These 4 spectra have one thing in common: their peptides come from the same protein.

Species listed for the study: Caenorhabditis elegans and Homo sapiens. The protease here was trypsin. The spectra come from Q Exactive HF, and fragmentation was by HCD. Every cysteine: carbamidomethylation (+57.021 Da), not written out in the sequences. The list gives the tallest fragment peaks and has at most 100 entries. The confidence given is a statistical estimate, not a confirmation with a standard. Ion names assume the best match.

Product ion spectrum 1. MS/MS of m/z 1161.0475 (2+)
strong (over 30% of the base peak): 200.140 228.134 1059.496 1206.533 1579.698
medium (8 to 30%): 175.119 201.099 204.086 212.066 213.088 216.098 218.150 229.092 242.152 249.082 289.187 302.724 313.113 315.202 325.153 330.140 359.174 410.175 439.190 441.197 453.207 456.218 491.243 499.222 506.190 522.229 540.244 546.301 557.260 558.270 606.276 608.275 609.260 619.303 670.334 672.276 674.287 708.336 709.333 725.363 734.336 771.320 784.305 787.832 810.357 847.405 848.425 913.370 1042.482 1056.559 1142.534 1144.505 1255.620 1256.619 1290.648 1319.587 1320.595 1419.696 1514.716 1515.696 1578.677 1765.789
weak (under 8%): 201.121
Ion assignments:
- 218.15: y2 +AK
- 289.19: y3 +A
- 491.24: y5 +SD
- 619.30: y6 +Q
- 734.34: y7 +D
- 847.41: y8 +L
- 1059.50: y10 +PD
- 1206.53: y11 +M(ox)
- 228.13: b2 +NI
- 456.22: b4 +NN
- 557.26: b5 +T
- 201.12: y2-NH3
- 1042.48: y10-NH3
- 1142.53: y11-CH4SO
- 1255.62: y12-CH4SO
- 1514.72: y14-CH4SO
- 325.15: b3-NH3
- 439.19: b4-NH3
- 540.24: b5-NH3
- 725.36: b7-H2O
- 200.14: a2
- 330.14: int(NNT)
- 359.17: int(VCV)
- 441.20: int(PDLD)
Peptide call: NINNTSVCVIM(ox)PDLDQSDAAK
Certainty: 99%
Other possibilities: none found

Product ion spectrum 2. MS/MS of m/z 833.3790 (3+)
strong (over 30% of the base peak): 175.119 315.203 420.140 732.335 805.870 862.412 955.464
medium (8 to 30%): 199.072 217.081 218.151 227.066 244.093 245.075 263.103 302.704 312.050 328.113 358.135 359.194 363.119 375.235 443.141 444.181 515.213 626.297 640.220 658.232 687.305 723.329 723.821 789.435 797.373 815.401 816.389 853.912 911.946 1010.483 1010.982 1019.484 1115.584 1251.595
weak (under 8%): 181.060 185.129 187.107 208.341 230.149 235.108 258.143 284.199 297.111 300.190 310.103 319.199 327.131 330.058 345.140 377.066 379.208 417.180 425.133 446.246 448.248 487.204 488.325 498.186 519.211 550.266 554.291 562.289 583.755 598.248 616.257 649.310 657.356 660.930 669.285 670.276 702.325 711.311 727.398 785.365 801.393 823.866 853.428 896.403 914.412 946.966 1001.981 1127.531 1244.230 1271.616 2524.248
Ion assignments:
- 175.12: y1 +R
- 446.25: y3 +RD
- 785.37: y6 +HSD
- 914.41: y7 +E
- 583.76: y9^2+ +HD
- 732.34: y12^2+ +PTV
- 805.87: y13^2+ +F
- 862.41: y14^2+ +L
- 911.95: y15^2+ +V
- 955.46: y16^2+ +S
- 1019.48: y17^2+ +Q
- 1127.53: y19^2+ +TD
- 245.08: b2 +ED
- 896.40: y7-H2O
- 723.33: y12-H2O^2+
- 723.82: y12-NH3^2+
- 1010.48: y17-H2O^2+
- 1010.98: y17-NH3^2+
- 227.07: b2-H2O
- 328.11: b3-H2O
- 443.14: b4-H2O
- 658.23: b6-H2O
- 217.08: a2
- 187.11: int(SV)
- 244.09: int(DQ)
- 300.19: int(SVL)
- 327.13: int(TDQ-H2O)
- 345.14: int(TDQ)
- 550.27: int(PTVHD)
Peptide call: EDTDQSVLFPTVHDEHSDRDR
Certainty: 99%
Other possibilities: none found

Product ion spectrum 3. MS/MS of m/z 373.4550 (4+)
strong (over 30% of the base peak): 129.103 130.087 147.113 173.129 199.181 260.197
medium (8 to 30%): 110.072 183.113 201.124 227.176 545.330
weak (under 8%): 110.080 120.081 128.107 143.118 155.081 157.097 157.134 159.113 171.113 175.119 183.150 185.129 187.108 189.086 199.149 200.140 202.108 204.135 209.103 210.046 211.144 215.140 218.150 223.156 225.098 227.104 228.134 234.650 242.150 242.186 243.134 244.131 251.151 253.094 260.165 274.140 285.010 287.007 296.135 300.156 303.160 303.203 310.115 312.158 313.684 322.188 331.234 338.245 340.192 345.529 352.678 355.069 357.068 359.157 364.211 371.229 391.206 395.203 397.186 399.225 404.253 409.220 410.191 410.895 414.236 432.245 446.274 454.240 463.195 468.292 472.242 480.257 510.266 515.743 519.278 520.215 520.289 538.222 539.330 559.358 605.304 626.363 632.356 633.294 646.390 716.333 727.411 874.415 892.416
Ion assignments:
- 147.11: y1 +K
- 218.15: y2 +A
- 331.23: y3 +I
- 468.29: y4 +H
- 234.65: y4^2+
- 539.33: y5 +A
- 626.36: y6 +S
- 313.68: y6^2+
- 727.41: y7 +T
- 364.21: y7^2+
- 345.53: y10^3+ +HGL
- 243.13: b2 +IE
- 129.10: y1-H2O
- 130.09: y1-NH3
- 200.14: y2-H2O
- 201.12: y2-NH3
- 633.29: b6-H2O
- 215.14: a2
- 296.14: int(SAH)
- 310.12: int(DHG)
- 322.19: int(AHI)
- 397.19: int(TSAH)
- 409.22: int(HGLT)
- 110.07: imm(H)
Peptide call: IEVDHGLTSAHIAK
Certainty: 99%
Other possibilities: none found

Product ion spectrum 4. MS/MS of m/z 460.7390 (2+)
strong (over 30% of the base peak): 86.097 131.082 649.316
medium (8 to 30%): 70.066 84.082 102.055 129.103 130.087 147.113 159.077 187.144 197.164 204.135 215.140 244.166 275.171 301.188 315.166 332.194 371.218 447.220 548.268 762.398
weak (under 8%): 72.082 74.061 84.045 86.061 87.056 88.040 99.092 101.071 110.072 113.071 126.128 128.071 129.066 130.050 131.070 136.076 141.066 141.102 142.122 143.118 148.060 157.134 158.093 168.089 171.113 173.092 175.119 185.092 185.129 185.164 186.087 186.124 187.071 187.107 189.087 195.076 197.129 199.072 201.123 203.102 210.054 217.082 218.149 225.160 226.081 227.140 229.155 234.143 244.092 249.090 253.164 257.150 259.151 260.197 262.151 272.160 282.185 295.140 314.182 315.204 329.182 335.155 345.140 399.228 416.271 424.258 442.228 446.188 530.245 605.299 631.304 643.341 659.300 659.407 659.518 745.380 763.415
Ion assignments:
- 147.11: y1 +K
- 204.14: y2 +G
- 332.19: y3 +Q
- 447.22: y4 +D
- 548.27: y5 +T
- 649.32: y6 +T
- 762.40: y7 +I
- 159.08: b2 +SA
- 272.16: b3 +I
- 129.10: y1-H2O
- 130.09: y1-NH3
- 186.12: y2-H2O
- 187.11: y2-NH3
- 314.18: y3-H2O
- 315.17: y3-NH3
- 631.30: y6-H2O
- 745.38: y7-NH3
- 141.07: b2-H2O
- 131.08: a2
- 244.17: a3
- 157.13: int(AI-CO)
- 158.09: int(QG-CO)
- 185.09: int(TT-H2O)
- 185.13: int(AI)
- 186.09: int(QG)
- 187.14: int(IT-CO)
- 189.09: int(TD-CO)
- 197.13: int(IT-H2O)
- 199.07: int(TD-H2O)
- 203.10: int(TT)
- 215.14: int(IT)
- 217.08: int(TD)
- 244.09: int(DQ)
- 345.14: int(TDQ)
- 446.19: int(TTDQ)
- 74.06: imm(T)
- 84.05: imm(Q-NH3)
- 84.08: imm(K-NH3)
- 86.10: imm(L/I)
- 88.04: imm(D)
- 101.07: imm(Q)
Peptide call: SAITTDQGK
Certainty: 99%
Other possibilities: none found

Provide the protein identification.
Ribosomal L1 domain-containing protein (CELE_F53F4.11, Q20720, Caenorhabditis elegans).

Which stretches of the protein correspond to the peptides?
SAITTDQGK (212-220), NINNTSVCVIMPDLDQSDAAK (231-251), IEVDHGLTSAHIAK (267-280), EDTDQSVLFPTVHDEHSDRDR (467-487).

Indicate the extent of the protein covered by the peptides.
The coverage comes to 65 of 543 residues, or 12%.